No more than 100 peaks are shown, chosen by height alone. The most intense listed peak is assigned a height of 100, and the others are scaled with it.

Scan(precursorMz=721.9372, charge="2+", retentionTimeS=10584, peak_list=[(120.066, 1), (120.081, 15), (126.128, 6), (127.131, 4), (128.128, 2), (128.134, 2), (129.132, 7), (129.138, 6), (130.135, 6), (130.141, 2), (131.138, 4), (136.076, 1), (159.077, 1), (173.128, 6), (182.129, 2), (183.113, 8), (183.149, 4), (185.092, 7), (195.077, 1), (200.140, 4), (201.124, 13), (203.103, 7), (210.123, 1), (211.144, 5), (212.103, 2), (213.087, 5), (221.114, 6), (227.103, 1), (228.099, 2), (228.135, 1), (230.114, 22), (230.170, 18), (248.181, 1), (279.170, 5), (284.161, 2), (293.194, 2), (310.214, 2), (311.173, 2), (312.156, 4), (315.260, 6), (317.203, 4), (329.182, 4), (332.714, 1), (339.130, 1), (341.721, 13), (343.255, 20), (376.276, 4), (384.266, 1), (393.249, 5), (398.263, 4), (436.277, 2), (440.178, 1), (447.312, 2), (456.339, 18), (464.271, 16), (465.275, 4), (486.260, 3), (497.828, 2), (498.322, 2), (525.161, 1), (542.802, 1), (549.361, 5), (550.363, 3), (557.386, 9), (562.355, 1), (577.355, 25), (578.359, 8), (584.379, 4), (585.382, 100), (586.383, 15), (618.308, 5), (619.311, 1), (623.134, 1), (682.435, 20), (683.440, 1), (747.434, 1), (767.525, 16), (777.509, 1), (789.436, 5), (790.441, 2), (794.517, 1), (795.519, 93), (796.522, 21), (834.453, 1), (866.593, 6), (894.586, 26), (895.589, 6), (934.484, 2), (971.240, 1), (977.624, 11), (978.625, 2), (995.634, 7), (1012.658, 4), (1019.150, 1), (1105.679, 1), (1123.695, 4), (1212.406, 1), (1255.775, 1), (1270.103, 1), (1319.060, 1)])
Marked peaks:
| m/z | ion |
|---|---|
| 120.066 | y1 |
| 221.114 | y2 |
| 343.255 | b1 |
| 456.339 | b2 |
| 585.382 | b3 |
| 682.435 | b4 |
| 795.519 | b5 |
| 894.586 | b6 |
| 995.634 | b7 |
| 1123.695 | b8 |
| 203.103 | y2-H2O |
| 777.509 | b5-H2O |
| 977.624 | b7-H2O |
| 1105.679 | b8-H2O |
| 315.260 | a1 |
| 557.386 | a3 |
| 767.525 | a5 |
| 866.593 | a6 |
| 173.128 | int(VT-CO) |
| 183.113 | int(VT-H2O) |
| 183.149 | int(PL-CO) |
| 200.140 | int(QV-CO) |
| 201.124 | int(VT) |
| 211.144 | int(PL) |
| 212.103 | int(TQ-H2O) |
| 227.103 | int(EP) |
| 228.135 | int(QV) |
| 230.114 | int(TQ) |
| 310.214 | int(PLV) |
| 311.173 | int(VTQ-H2O) |
| 329.182 | int(VTQ) |
| 230.170 | tag ion |
| 126.128 | reporter ion |
| 127.131 | reporter ion |
| 128.128 | reporter ion |
| 128.134 | reporter ion |
| 129.132 | reporter ion |
| 129.138 | reporter ion |
| 130.135 | reporter ion |
| 130.141 | reporter ion |
| 131.138 | reporter ion |
| 586.383 | b3 M+1 |
| 683.440 | b4 M+1 |
| 796.522 | b5 M+1 |
| 895.589 | b6 M+1 |
| 978.625 | b7-H2O M+1 |
Leading candidate: [TMT6plex]-LLEPLVTQVTT (99%)
Mods: a TMT 6/10/11-plex tag on the N-terminus
Elemental formula: C63[13C]4H116N13[15N]O20
Monoisotopic mass: 1441.8595 Da
Error: +0.2 ppm
Measured neutral mass: 1441.860 Da
Peptide ends: one end was not made by the enzyme

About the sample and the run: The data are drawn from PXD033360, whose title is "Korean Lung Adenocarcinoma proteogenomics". Organism: Homo sapiens. Experimental condition: material: lung tissue; clinical group: never-smoker lung adenocarcinoma without EGFR or ALK alteration; extract: tryptic peptides, high-pH reversed-phase fraction, global proteome; fraction: 13. The proteins were cleaved with trypsin. These are HCD spectra acquired on Q Exactive.